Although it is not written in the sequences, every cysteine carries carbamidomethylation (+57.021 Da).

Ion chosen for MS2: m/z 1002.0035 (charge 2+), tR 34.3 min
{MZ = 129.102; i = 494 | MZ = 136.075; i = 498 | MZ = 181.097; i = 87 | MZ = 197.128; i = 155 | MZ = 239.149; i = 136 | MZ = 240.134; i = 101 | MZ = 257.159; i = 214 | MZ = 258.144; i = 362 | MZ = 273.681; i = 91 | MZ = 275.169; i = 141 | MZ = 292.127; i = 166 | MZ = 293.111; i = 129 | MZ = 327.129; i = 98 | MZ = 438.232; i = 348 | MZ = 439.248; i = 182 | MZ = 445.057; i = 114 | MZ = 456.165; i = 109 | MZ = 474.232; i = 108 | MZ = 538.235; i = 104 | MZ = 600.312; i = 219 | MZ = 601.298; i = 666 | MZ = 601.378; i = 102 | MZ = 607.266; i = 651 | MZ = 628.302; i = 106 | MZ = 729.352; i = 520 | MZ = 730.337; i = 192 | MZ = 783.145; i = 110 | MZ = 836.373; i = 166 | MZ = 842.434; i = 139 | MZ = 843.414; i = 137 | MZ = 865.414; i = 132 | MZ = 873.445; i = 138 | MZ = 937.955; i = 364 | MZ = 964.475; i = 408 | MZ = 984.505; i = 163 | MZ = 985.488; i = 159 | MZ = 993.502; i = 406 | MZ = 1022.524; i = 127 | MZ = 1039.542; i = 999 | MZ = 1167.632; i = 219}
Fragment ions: 275.169 [y2 +QK] | 438.232 [y3 +Y] | 601.298 [y4 +Y] | 730.337 [y5 +E] | 843.414 [y6 +L] | 1039.542 [y8 +PV] | 1167.632 [y9 +K] | 937.955 [y15(2+)] | 607.266 [b5] | 836.373 [b7 +QT] | 964.475 [b8 +K] | 129.102 [y1-18] | 257.159 [y2-18] | 258.144 [y2-17] | 1022.524 [y8-17] | 474.232 [b4-18] | 993.502 [prec-17(2+)] | 197.128 [int. PV] | 292.127 [int. YQ] | 293.111 [int. YE] | 327.129 [int. YY] | 136.075 [imm. Y]
Rank 1: KAYEDQTKPVLEYYQK (prob. 0.99)
Modifications: none
Elemental formula: C92H139N21O29
Theoretical neutral mass: 2002.0048 Da
Mass error: -6.1 ppm
Bonds covered: 9 of 15
From protein: GTP:AMP phosphotransferase AK3, mitochondrial (AK3, Q9UIJ7)
Position in protein: 174-189
Organism: Homo sapiens
Precursor neutral mass: 2001.992 Da
Stretches of unproven order: A2-D5, Q6-T7, P9-V10, Q15-K16

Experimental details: Sample species: Homo sapiens. Peptides were fragmented with HCD.